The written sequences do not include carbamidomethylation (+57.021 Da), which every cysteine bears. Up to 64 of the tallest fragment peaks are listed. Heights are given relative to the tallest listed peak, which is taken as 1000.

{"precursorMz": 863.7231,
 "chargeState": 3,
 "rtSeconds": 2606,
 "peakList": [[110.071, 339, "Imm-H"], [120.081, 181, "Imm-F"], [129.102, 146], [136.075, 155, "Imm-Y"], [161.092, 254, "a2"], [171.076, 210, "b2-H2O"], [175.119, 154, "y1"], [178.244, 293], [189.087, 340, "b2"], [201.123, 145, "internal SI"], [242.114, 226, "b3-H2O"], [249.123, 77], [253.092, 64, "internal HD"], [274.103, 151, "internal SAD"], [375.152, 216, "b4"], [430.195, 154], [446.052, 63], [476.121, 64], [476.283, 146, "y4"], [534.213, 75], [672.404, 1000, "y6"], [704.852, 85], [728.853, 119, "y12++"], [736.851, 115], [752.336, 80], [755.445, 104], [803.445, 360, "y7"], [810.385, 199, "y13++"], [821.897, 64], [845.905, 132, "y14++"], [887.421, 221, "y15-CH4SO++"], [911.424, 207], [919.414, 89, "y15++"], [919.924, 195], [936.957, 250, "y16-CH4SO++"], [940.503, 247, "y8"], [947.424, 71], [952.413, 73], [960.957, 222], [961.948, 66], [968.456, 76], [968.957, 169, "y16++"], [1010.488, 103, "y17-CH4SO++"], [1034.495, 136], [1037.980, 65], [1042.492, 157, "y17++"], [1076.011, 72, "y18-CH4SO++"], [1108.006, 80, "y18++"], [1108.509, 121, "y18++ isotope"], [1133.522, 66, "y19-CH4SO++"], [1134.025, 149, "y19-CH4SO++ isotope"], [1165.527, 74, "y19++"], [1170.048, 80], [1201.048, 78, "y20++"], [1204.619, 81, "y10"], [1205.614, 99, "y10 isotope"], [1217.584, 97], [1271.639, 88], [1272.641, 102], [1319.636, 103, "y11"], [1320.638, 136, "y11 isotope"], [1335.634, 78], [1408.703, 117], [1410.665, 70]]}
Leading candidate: TSADMFVM(+15.99)AYHDTYHMPVSITR
Certainty: 70%
Other contenders: TSADM(+15.99)FVMAYHDTYHMPVSITR, probability 30%
Precursor neutral mass: 2588.147 Da

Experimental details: Organism: Prevotella intermedia ATCC 25611 = DSM 20706. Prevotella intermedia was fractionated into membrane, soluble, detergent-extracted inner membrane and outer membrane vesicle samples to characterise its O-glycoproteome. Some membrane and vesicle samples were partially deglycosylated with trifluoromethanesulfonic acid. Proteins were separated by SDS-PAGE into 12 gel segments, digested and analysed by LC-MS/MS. The sample: strain: ATCC 25611. The sample was digested using trypsin. Tandem mass spectra were obtained on Orbitrap Fusion Lumos by means of HCD fragmentation.